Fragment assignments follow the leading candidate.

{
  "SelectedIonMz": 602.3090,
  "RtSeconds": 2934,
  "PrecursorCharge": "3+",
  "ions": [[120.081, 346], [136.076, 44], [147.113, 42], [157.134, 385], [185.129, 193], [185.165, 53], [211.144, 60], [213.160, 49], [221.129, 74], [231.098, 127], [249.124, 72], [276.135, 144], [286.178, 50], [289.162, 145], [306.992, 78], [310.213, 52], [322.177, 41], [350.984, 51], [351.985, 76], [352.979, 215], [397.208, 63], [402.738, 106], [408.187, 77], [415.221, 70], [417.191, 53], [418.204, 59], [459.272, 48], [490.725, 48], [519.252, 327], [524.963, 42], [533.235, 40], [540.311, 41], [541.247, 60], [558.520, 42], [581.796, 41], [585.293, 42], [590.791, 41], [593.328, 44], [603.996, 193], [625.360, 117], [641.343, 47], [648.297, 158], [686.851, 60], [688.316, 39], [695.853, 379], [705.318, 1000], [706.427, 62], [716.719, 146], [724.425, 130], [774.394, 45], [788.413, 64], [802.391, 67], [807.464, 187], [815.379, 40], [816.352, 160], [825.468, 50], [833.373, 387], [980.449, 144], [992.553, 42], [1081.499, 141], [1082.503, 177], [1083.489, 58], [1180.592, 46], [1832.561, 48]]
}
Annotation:
- 289.162: y2
- 418.204: y3
- 519.252: y4
- 648.297: y5
- 705.318: y6
- 833.373: y7
- 417.191: y7^2
- 980.449: y8
- 490.725: y8^2
- 1081.499: y9
- 541.247: y9^2
- 590.791: y10^2
- 695.853: y12^2
- 185.129: b2
- 286.178: b3
- 415.221: b4
- 625.360: b6
- 724.425: b7
- 825.468: b8
- 815.379: y7-H2O
- 816.352: y7-NH3
- 408.187: y7-H2O^2
- 686.851: y12-H2O^2
- 802.391: y14-NH3^2
- 397.208: b4-H2O
- 706.427: b7-H2O
- 807.464: b8-H2O
- 157.134: a2
- 185.165: LV-CO internal
- 211.144: PL internal
- 213.160: LV internal
- 221.129: TF-CO internal
- 231.098: TE internal
- 249.124: TF internal
- 276.135: FQ internal
- 310.213: PLV internal
- 120.081: immonium F
- 1082.503: y9 isotope
Call: AITEPLVTFQGETENR
Posterior probability: 99%
Next best: nothing close
Mods: none
Error: +2.7 ppm
Backbone bonds with an ion: 12 of 15
Taxon: Homo sapiens
Order taken from the database: A1-I2, P5-L6, N15-R16

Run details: The sample under study is from Homo sapiens. Fragmentation = HCD.